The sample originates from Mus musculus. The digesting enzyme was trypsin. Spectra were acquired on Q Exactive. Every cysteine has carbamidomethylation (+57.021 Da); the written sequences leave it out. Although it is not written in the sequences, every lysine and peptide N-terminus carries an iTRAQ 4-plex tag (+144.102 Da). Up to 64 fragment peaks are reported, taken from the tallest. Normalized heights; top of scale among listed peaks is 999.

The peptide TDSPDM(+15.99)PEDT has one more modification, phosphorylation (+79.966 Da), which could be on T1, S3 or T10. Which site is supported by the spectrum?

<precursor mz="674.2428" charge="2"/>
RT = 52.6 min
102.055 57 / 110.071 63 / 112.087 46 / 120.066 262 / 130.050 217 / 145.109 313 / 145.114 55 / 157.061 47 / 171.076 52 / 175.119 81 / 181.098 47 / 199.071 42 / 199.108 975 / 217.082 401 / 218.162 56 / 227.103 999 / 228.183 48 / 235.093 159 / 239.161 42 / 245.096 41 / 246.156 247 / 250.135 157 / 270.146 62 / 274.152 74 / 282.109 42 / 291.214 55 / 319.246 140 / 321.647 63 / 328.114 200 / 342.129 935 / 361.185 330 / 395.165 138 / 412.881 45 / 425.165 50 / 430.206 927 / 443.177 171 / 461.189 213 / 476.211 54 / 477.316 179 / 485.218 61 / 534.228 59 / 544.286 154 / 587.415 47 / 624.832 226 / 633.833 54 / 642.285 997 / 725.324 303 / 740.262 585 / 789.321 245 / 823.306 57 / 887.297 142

Localization to S3 is in line with b1 at 246.156 and b2 at 361.185; localization to T1 is not. y1 at 120.066, y4 at 461.189 and b5 at 740.262 can be matched with the modification on S3, but not with it on T10. The site is S3: TDS(+79.97)PDM(+15.99)PEDT.

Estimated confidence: 0.99
Fragment ions: [(120.066, "y1 +T"), (235.093, "y2 +D"), (461.189, "y4 +PE"), (246.156, "b1 +T"), (361.185, "b2 +D"), (740.262, "b5 +S(+79.97)PD"), (887.297, "b6 +M(+15.99)"), (102.055, "y1-H2O"), (217.082, "y2-H2O"), (443.177, "y4-H2O"), (430.206, "b3-H3PO4"), (642.285, "b5-H3PO4"), (789.321, "b6-H3PO4"), (218.162, "a1"), (199.108, "int PE-CO"), (227.103, "int PE"), (245.096, "int M(+15.99)P"), (342.129, "int PED"), (145.109, "intact tag")]